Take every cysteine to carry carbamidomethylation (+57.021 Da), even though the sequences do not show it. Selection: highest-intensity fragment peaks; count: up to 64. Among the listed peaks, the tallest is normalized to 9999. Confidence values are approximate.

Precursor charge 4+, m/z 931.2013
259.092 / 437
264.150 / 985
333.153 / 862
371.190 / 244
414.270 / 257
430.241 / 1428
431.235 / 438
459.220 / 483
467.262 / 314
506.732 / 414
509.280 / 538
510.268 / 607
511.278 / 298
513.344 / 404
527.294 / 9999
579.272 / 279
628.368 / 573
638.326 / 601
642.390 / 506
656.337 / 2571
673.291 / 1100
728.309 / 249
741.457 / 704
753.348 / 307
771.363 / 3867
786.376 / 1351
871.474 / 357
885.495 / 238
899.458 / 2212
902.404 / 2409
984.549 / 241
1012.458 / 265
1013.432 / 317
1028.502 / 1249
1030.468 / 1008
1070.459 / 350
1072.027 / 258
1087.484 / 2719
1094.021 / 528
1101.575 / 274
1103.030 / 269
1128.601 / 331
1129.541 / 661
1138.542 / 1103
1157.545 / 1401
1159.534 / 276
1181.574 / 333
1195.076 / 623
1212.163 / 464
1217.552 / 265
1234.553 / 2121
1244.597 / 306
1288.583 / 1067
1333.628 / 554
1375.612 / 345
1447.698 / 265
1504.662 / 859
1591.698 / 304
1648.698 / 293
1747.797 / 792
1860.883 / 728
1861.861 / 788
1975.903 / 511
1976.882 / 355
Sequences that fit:
- TREGNDLIEEMSESGVIDKTALVFGQMDEPPGTR (99%)
Molecular formula: C156H253N43O58S2
Calculated monoisotopic mass: 3720.7611 Da
Precursor mass error: +4.0 ppm
Matched intensity: 84%
Bonds covered: 24 of 33
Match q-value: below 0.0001
Neutral mass: 3720.776 Da
Stretches of unproven order: T1-D6, K19-T20, P31-R34
Peaks accounted for:
259.092 / 437 internal EE
264.150 / 985 y(5)++
333.153 / 862 internal FGQ
371.190 / 244 ?
414.270 / 257 internal KTAL
430.241 / 1428 y(4)
431.235 / 438 ?
459.220 / 483 ?
467.262 / 314 ?
506.732 / 414 y(9)-H2O++
509.280 / 538 y(5)-H2O
510.268 / 607 y(5)-NH3
511.278 / 298 ?
513.344 / 404 ?
527.294 / 9999 y(5)
579.272 / 279 b(10)++
628.368 / 573 ?
638.326 / 601 y(6)-H2O
642.390 / 506 ?
656.337 / 2571 y(6)
673.291 / 1100 b(6)
728.309 / 249 ?
741.457 / 704 ?
753.348 / 307 y(7)-H2O
771.363 / 3867 y(7)
786.376 / 1351 b(7)
871.474 / 357 ?
885.495 / 238 ?
899.458 / 2212 b(8)
902.404 / 2409 y(8)
984.549 / 241 ?
1012.458 / 265 y(9)-H2O
1013.432 / 317 y(9)-NH3
1028.502 / 1249 b(9)
1030.468 / 1008 y(9)
1070.459 / 350 y(10)-NH3
1072.027 / 258 ?
1087.484 / 2719 y(10)
1094.021 / 528 b(20)-H2O++
1101.575 / 274 ?
1103.030 / 269 b(20)++
1128.601 / 331 ?
1129.541 / 661 b(21)-H2O++
1138.542 / 1103 b(21)++
1157.545 / 1401 b(10)
1159.534 / 276 ?
1181.574 / 333 ?
1195.076 / 623 b(22)++
1212.163 / 464 ?
1217.552 / 265 ?
1234.553 / 2121 y(11)
1244.597 / 306 ?
1288.583 / 1067 b(11)
1333.628 / 554 y(12)
1375.612 / 345 b(12)
1447.698 / 265 ?
1504.662 / 859 b(13)
1591.698 / 304 b(14)
1648.698 / 293 b(15)
1747.797 / 792 b(16)
1860.883 / 728 b(17)
1861.861 / 788 ?
1975.903 / 511 b(18)
1976.882 / 355 ?

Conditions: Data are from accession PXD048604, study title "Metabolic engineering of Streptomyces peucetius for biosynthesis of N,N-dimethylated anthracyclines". The sample under study is from Streptomyces peucetius subsp. caesius. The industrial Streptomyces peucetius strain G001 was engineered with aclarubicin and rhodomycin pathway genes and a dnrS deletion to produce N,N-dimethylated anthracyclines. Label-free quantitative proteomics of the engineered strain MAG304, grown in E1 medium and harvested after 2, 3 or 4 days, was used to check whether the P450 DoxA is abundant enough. Proteolysis: trypsin. The instrument in this experiment was Q Exactive HF; ions were fragmented by HCD.